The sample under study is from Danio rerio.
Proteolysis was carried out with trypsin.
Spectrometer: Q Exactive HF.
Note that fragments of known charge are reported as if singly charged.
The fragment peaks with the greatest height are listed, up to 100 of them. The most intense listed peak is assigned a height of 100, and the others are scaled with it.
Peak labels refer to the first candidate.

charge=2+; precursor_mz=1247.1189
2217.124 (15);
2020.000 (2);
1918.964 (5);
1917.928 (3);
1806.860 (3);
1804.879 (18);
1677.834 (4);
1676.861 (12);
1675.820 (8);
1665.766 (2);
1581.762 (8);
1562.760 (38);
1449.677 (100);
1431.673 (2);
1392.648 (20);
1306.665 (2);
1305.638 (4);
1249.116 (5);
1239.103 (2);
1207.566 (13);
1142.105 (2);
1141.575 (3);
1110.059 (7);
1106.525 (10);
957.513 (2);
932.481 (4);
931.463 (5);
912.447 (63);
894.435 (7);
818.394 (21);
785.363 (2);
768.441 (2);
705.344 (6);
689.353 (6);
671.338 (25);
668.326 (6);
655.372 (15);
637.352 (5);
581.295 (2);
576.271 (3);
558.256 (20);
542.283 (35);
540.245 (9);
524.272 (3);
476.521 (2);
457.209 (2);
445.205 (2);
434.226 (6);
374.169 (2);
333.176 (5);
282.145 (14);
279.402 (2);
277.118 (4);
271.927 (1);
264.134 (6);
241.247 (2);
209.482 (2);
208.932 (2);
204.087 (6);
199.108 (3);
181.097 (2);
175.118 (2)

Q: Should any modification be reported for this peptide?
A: Affirmative: acetylation on the N-terminus.

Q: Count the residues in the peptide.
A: Residue count: 23.

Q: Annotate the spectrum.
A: 333.18 (y_3 +GEK), 434.23 (y_4 +T), 581.30 (y_5 +F), 668.33 (y_6 +S), 912.45 (y_8 +PF), 1106.53 (y_10 +GH), 1207.57 (y_11 +T), 1392.65 (y_13 +GQ), 1449.68 (y_14 +G), 1562.76 (y_15 +I), 1675.82 (y_16 +L), 1804.88 (y_17 +E), 2217.12 (y_21), 277.12 (b_2 +[Acetyl]-AY), 374.17 (b_3 +P), 576.27 (b_5 +TT), 689.35 (b_6 +L), 818.39 (b_7 +E), 931.46 (b_8 +L), 1581.76 (b_15), 894.44 (y_8-H2O), 1431.67 (y_14-H2O), 457.21 (b_4-H2O), 558.26 (b_5-H2O), 671.34 (b_6-H2O), 181.10 (PT-H2O internal), 199.11 (PT internal), 542.28 (PTTLE internal)

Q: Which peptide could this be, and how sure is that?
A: [Acetyl]-AYPTTLELIGGQTGHPFSFTGEK
Reliability: 99%

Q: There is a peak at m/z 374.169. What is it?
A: m/z 374.169 is labelled b_3, which refers to the first 3 residues (AYP), charge 1+.

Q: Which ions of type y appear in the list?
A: y3, y4, y5, y6, y8, y10, y11, y13, y14, y15, y16, y17 and y21.

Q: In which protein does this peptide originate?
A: Natterin-like isoform X1 (ntrnl2, A0AC58G0Q7), residues 47 to 69.